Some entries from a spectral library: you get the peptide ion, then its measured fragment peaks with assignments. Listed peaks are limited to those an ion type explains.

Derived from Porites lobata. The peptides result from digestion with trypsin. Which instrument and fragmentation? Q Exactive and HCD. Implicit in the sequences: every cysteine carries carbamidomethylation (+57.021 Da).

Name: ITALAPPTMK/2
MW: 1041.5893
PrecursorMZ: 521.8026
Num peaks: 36
74.061 31 T immonium
84.081 13 K-NH3 immonium
86.097 999 L/I immonium
104.053 16 M immonium
129.102 47 y1-H2O+
145.097 68 int TA-CO
147.113 41 y1+
157.133 118 int AL-CO
169.097 33 int AP
173.092 120 int TA
185.128 122 int AL
187.144 515 a2+
195.113 13 int PP
197.128 354 b2-H2O+
215.139 355 b2+
256.165 28 int ALA
268.165 395 b3-H2O+
278.152 51 y2+
286.176 195 b3+
287.156 42 y5++
296.160 33 int PPT
322.674 12 y6++
357.213 82 int TALA
367.197 13 int APPT
371.264 40 a4+
399.259 15 b4+
427.201 34 int PPTM
458.242 13 y4-H2O+
476.253 89 y4+
555.295 87 y5-H2O+
573.306 847 y5+
626.333 12 y6-H2O+
644.343 304 y6+
757.426 108 y7+
828.464 314 y8+
929.508 90 y9+
Match probability: 0.99